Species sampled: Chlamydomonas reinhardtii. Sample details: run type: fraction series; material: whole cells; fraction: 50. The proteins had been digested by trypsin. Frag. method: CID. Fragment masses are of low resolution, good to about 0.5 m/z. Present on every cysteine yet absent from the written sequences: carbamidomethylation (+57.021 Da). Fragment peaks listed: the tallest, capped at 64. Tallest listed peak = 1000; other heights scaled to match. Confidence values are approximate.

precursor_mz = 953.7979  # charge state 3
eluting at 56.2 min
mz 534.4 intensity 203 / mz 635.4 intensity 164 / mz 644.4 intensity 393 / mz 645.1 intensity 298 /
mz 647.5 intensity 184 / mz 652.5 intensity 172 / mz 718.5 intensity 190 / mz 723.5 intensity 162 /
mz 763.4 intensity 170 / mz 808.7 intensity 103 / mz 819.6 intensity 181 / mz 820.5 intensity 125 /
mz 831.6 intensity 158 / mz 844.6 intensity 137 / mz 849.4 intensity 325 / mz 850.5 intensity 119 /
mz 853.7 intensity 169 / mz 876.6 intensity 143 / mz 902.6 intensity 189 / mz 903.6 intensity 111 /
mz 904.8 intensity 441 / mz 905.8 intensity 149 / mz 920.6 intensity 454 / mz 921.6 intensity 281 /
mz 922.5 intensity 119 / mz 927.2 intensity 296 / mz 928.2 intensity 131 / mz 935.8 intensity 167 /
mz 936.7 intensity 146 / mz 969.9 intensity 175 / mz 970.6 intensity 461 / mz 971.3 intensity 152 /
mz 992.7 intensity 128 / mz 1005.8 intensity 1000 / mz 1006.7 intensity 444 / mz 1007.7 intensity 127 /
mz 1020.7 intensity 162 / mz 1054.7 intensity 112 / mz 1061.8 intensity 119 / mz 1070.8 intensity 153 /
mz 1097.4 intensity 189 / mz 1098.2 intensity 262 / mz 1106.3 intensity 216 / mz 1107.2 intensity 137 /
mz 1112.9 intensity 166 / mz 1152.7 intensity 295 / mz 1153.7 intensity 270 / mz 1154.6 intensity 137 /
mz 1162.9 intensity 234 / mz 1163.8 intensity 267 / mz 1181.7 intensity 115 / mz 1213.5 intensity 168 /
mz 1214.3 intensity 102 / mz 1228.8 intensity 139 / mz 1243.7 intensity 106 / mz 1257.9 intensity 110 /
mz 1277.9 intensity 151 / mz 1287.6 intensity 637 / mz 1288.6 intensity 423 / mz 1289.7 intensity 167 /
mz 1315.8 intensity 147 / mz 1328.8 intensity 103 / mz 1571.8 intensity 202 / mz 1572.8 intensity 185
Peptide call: YAEAAETLAPLLEAQ(deam)PGDAALQEEMAR
Est. probability: 0.65
Other candidates: YAEAAETLAPLLEAQPGDAALQEEMAR picked at isotope +1 - 0.20
The extra dalton could be deamidation or an isotope peak.
Protein match: RNA-polymerase II-associated protein 3-like C-terminal domain-containing protein (CHLRE_12g556100v5, A0A2K3D5T6) | Protein positions: 1233-1259
Ions assigned (best match):
mz 534.4 intensity 203 <?> / mz 635.4 intensity 164 <y5 or b6> / mz 644.4 intensity 393 <y12²⁺> / mz 645.1 intensity 298 <?> /
mz 647.5 intensity 184 <?> / mz 652.5 intensity 172 <?> / mz 718.5 intensity 190 <?> / mz 723.5 intensity 162 <?> /
mz 763.4 intensity 170 <y6> / mz 808.7 intensity 103 <?> / mz 819.6 intensity 181 <?> / mz 820.5 intensity 125 <?> /
mz 831.6 intensity 158 <?> / mz 844.6 intensity 137 <?> / mz 849.4 intensity 325 <b8> / mz 850.5 intensity 119 <b8 iso1> /
mz 853.7 intensity 169 <?> / mz 876.6 intensity 143 <y7> / mz 902.6 intensity 189 <?> / mz 903.6 intensity 111 <?> /
mz 904.8 intensity 441 <?> / mz 905.8 intensity 149 <?> / mz 920.6 intensity 454 <b9> / mz 921.6 intensity 281 <?> /
mz 922.5 intensity 119 <?> / mz 927.2 intensity 296 <?> / mz 928.2 intensity 131 <?> / mz 935.8 intensity 167 <?> /
mz 936.7 intensity 146 <?> / mz 969.9 intensity 175 <?> / mz 970.6 intensity 461 <y18²⁺> / mz 971.3 intensity 152 <?> /
mz 992.7 intensity 128 <b20²⁺> / mz 1005.8 intensity 1000 <y19²⁺> / mz 1006.7 intensity 444 <?> / mz 1007.7 intensity 127 <?> /
mz 1020.7 intensity 162 <?> / mz 1054.7 intensity 112 <?> / mz 1061.8 intensity 119 <?> / mz 1070.8 intensity 153 <?> /
mz 1097.4 intensity 189 <?> / mz 1098.2 intensity 262 <?> / mz 1106.3 intensity 216 <?> / mz 1107.2 intensity 137 <?> /
mz 1112.9 intensity 166 <?> / mz 1152.7 intensity 295 <?> / mz 1153.7 intensity 270 <?> / mz 1154.6 intensity 137 <?> /
mz 1162.9 intensity 234 <?> / mz 1163.8 intensity 267 <?> / mz 1181.7 intensity 115 <?> / mz 1213.5 intensity 168 <y23²⁺> /
mz 1214.3 intensity 102 <?> / mz 1228.8 intensity 139 <?> / mz 1243.7 intensity 106 <b12> / mz 1257.9 intensity 110 <?> /
mz 1277.9 intensity 151 <?> / mz 1287.6 intensity 637 <y12> / mz 1288.6 intensity 423 <y12 iso1> / mz 1289.7 intensity 167 <?> /
mz 1315.8 intensity 147 <?> / mz 1328.8 intensity 103 <?> / mz 1571.8 intensity 202 <?> / mz 1572.8 intensity 185 <?>